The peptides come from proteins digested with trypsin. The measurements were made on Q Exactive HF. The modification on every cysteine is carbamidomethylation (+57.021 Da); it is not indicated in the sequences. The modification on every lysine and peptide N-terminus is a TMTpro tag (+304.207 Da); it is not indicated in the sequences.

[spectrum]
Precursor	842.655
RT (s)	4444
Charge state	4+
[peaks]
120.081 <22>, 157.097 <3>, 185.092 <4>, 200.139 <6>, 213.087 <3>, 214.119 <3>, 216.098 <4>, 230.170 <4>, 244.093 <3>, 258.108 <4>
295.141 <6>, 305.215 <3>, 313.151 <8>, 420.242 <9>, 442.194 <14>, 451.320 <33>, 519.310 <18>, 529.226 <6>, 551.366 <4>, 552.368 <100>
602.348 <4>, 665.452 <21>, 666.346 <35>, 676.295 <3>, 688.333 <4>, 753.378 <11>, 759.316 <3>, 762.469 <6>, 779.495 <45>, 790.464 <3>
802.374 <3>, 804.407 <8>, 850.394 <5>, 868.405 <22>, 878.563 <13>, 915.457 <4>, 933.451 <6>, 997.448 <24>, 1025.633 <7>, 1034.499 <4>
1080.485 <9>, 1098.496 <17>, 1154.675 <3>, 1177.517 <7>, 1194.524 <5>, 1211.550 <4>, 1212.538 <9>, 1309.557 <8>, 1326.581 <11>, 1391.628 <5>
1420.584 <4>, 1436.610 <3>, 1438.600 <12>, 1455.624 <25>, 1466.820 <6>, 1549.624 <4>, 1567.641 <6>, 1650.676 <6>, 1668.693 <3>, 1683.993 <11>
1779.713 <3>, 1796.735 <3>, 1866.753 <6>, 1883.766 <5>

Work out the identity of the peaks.
ion	m/z
y_1 +K	451.320
y_2 +T	552.368
y_3 +I	665.452
y_4 +N	779.495
y_5 +V	878.563
y_6 +F	1025.633
y_7 +E	1154.675
y_10 +PSQ	1466.820
b_1 +D	420.242
b_2 +V	519.310
b_3 +M[+15.9949]	666.346
b_4 +S	753.378
b_5 +D	868.405
b_6 +E	997.448
b_7 +T	1098.496
b_8 +N	1212.538
b_9 +N	1326.581
b_10 +E	1455.624
y_4-NH3	762.469
b_3-CH4SO	602.348
b_5-CH4SO	804.407
b_5-H2O	850.394
b_6-CH4SO	933.451
b_7-CH4SO	1034.499
b_7-H2O	1080.485
b_8-H2O	1194.524
b_9-NH3	1309.557
b_10-CH4SO	1391.628
b_10-NH3	1438.600
b_11-NH3	1567.641
b_12-NH3	1668.693
b_13-H2O	1796.735
b_14-H2O	1883.766
int SP-CO	157.097
int SP	185.092
int VN	214.119
int TN	216.098
int NE	244.093
int QE	258.108
int PSQ-H2O	295.141
int PSQ	313.151
int PSQE	442.194
int PSQEFV	688.333
Imm-F	120.081
tag ion	305.215

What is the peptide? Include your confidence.
1. DVM[+15.9949]SDETNNEETESPSQEFVNITK [firm, 99%]